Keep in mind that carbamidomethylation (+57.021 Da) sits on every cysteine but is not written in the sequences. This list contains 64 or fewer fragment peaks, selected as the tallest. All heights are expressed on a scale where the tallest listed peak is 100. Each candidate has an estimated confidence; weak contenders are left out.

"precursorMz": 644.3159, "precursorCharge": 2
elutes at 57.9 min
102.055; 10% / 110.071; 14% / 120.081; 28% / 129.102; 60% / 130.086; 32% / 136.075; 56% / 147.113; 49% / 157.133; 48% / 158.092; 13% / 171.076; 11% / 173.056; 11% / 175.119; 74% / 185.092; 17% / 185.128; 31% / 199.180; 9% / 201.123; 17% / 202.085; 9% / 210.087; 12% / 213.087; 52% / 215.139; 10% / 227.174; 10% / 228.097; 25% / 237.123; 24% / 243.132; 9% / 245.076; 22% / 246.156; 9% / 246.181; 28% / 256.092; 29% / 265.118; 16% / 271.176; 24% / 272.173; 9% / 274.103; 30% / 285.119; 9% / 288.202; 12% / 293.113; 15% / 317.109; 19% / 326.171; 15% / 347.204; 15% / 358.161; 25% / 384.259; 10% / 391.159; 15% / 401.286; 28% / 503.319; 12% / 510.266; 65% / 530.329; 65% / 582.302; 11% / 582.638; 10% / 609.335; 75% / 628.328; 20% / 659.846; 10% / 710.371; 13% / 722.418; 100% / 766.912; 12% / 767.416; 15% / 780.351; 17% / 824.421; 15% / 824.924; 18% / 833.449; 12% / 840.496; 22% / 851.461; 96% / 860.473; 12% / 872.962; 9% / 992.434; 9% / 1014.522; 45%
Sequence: N[+0.9840]GTYELVYTAR
Assignment confidence: 0.98
Not ruled out: none
Formula: C57H86N14O20 | Precursor mass error: +2.3 ppm | Bond coverage: 9 of 10 | From protein: Tripartite motif-containing protein 3 (TRIM3, O75382) | Position in protein: 383-393 | Protein's organism: Homo sapiens | Precursor neutral mass: 1286.617 Da
Fragment ions:
* 175.12 = y1
* 246.16 = y2
* 347.20 = y3
* 510.27 = y4
* 609.34 = y5
* 722.42 = y6
* 851.46 = y7
* 1014.52 = y8
* 173.06 = b2
* 274.10 = b3
* 158.09 = y1-NH3
* 833.45 = y7-H2O
* 256.09 = b3-H2O
* 102.06 = imm. E
* 136.08 = imm. Y

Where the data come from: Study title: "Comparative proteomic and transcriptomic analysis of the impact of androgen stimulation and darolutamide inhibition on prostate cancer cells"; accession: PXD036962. Organism: Homo sapiens. Experimental condition: strain: VCaP; material: prostate cancer cell line. Digest: trypsin. The fragmentation method was HCD, and the measurements were made on Q Exactive Plus.